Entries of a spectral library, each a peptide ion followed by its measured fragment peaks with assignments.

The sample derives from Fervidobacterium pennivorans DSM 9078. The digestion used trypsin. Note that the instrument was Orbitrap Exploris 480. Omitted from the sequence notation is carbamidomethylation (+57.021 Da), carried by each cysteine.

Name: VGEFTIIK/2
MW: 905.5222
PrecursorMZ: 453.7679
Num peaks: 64
120.081 100 F immonium
129.066 5
129.102 30 a2
130.050 2
130.086 8 y1-NH3
136.075 10
141.066 8
143.082 2
143.118 7
147.113 15 y1
157.097 5 b2
159.076 10
159.092 7
171.113 10
177.102 3
187.071 9
191.118 7
193.097 2
199.180 6
209.104 4
215.141 2
217.136 4
219.113 3
226.542 5
227.175 16
228.135 5
233.164 2
244.130 2
260.197 4 y2
262.141 11
269.106 3
274.119 4
278.153 5
331.140 3
340.143 4
349.150 4
358.159 2
371.242 2
389.145 4
389.251 3
399.181 2
408.179 2
415.211 7
417.174 4
427.174 4
435.187 3 int(GEFT)
448.218 9
486.249 7
507.235 3
517.223 3
518.298 3
530.265 3
535.250 13
617.287 3
621.395 2 y5
633.325 7
682.316 3
686.349 2
704.328 15
739.340 14
778.343 3
796.361 52
807.459 12 y7
890.382 5
Confidence in the match: 99%